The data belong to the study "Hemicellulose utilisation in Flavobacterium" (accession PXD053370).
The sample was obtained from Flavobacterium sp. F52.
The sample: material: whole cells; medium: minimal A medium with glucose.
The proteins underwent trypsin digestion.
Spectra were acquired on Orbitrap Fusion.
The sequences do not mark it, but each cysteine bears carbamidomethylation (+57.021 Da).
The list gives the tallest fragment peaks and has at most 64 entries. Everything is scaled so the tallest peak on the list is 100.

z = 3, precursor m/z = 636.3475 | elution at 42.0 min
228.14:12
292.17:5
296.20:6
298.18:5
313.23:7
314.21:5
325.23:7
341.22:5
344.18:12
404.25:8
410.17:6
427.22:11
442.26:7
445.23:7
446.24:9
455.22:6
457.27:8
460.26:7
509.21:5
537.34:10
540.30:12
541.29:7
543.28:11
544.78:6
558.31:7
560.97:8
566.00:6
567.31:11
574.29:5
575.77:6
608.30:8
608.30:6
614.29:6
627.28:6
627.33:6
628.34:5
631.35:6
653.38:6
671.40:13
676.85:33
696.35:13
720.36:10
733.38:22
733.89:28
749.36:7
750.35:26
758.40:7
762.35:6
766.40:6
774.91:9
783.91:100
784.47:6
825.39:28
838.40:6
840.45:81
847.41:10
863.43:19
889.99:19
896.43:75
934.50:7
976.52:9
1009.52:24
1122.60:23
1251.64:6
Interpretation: GAVITLTELLAEEYKEK (confident)
Mods: none | Molecular formula: C86H143N19O29 | Error: -4.8 ppm | Precursor neutral mass: 1906.021 Da | Order not fixed by the main ion series: G1-A2, K15-K17
Peaks accounted for:
228.14:12 b3
292.17:5 unknown
296.20:6 unknown
298.18:5 unknown
313.23:7 unknown
314.21:5 internal-VIT
325.23:7 unknown
341.22:5 b4
344.18:12 internal-LTE
404.25:8 y3
410.17:6 unknown
427.22:11 unknown
442.26:7 b5
445.23:7 internal-TLTE
446.24:9 unknown
455.22:6 unknown
457.27:8 internal-LTEL
460.26:7 unknown
509.21:5 unknown
537.34:10 b6-H2O
540.30:12 unknown
541.29:7 unknown
543.28:11 unknown
544.78:6 unknown
558.31:7 unknown
560.97:8 unknown
566.00:6 unknown
567.31:11 y4
574.29:5 unknown
575.77:6 unknown
608.30:8 unknown
608.30:6 unknown
614.29:6 unknown
627.28:6 unknown
627.33:6 unknown
628.34:5 unknown
631.35:6 unknown
653.38:6 unknown
671.40:13 unknown
676.85:33 y11++
696.35:13 y5
720.36:10 unknown
733.38:22 y12++
733.89:28 unknown
749.36:7 unknown
750.35:26 unknown
758.40:7 unknown
762.35:6 unknown
766.40:6 unknown
774.91:9 y13-H2O++
783.91:100 y13++
784.47:6 unknown
825.39:28 y6
838.40:6 unknown
840.45:81 y14++
847.41:10 unknown
863.43:19 unknown
889.99:19 y15++
896.43:75 y7
934.50:7 unknown
976.52:9 unknown
1009.52:24 y8
1122.60:23 y9
1251.64:6 y10